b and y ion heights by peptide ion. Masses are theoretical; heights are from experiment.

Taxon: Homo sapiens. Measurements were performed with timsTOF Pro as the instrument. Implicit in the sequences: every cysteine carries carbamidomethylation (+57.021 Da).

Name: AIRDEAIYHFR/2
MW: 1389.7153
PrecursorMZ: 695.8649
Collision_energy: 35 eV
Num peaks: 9
341.230 10 b3
456.257 17 b4
459.246 42 y3
622.310 100 y4
769.420 32 b7
806.431 37 y6
932.484 12 b8
935.473 33 y7
1069.542 37 b9

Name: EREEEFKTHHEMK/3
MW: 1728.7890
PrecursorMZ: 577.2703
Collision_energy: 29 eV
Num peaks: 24
286.151 40 b2
341.160 57 y5 2+
391.684 100 y6 2+
407.196 24 y3
415.194 53 b3
455.732 49 y7 2+
529.266 50 y8 2+
544.236 69 b4
544.255 70 y4
593.778 92 b9 2+
593.787 65 y9 2+
658.309 78 y10 2+
662.307 91 b10 2+
673.279 61 b5
681.314 57 y5
722.830 32 y11 2+
726.829 89 b11 2+
782.361 25 y6
792.349 69 b12 2+
820.347 30 b6
910.456 27 y7
948.442 27 b7
1057.525 42 y8
1186.567 81 y9

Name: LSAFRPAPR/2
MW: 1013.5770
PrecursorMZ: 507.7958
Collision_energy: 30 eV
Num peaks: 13
272.160 31 b3
272.172 26 y2
343.209 33 y3
419.229 6 b4
440.262 100 y4
575.330 66 b5
596.363 13 y5
672.383 49 b6
743.420 43 b7
743.431 45 y6
814.468 59 y7
840.473 26 b8
901.500 5 y8

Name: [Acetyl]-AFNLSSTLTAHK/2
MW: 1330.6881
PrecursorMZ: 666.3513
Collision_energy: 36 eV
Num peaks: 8
284.172 33 y2
569.341 19 y5
575.282 100 b5
662.314 36 b6
670.388 44 y6
757.420 68 y7
763.362 67 b7
977.494 46 b9

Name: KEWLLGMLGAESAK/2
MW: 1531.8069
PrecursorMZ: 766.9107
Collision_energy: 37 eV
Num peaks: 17
258.145 93 b2
305.182 100 y3
444.224 65 b3
505.262 15 y5
557.308 68 b4
562.283 14 y6
670.392 68 b5
675.367 100 y7
727.414 18 b6
806.408 45 y8
858.454 30 b7
863.429 89 y9
971.538 51 b8
976.513 51 y10
1089.597 47 y11
1228.639 53 b11
1404.719 14 y13